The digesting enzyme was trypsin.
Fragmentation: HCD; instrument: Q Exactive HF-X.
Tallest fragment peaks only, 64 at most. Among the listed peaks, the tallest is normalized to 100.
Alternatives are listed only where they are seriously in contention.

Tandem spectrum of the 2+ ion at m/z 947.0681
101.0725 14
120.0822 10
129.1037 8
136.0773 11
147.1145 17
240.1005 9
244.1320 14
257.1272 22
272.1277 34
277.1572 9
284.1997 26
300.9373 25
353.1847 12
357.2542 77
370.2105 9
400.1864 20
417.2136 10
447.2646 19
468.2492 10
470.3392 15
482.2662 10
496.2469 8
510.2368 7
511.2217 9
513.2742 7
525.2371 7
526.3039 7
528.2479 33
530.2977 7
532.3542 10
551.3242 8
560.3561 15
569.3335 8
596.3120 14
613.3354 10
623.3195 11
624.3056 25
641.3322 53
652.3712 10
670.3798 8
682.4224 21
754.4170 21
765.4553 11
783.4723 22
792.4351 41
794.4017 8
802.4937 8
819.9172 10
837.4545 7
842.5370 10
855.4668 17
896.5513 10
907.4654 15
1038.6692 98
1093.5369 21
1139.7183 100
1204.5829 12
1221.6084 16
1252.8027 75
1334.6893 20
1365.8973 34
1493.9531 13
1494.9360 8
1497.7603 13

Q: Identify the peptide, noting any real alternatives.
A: DGVQQLITPVTGTIIPLK
Match probability: 99%

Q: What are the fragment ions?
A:
101.07 → Q immonium
129.10 → y1-H2O
147.11 → y1
244.13 → a3
257.13 → internal QQ
272.13 → b3
357.25 → y3
370.21 → internal QQL
400.19 → b4
470.34 → y4
510.24 → b5-H2O
511.22 → b5-NH3
528.25 → b5
569.33 → internal PVTGTI
613.34 → a6
623.32 → b6-H2O
624.31 → b6-NH3
641.33 → b6
754.42 → b7
837.45 → b8-H2O
842.54 → y8
855.47 → b8
1038.67 → y10
1139.72 → y11
1252.80 → y12
1365.90 → y13
1493.95 → y14

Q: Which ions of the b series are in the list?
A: b3, b4, b5, b6, b7 and b8.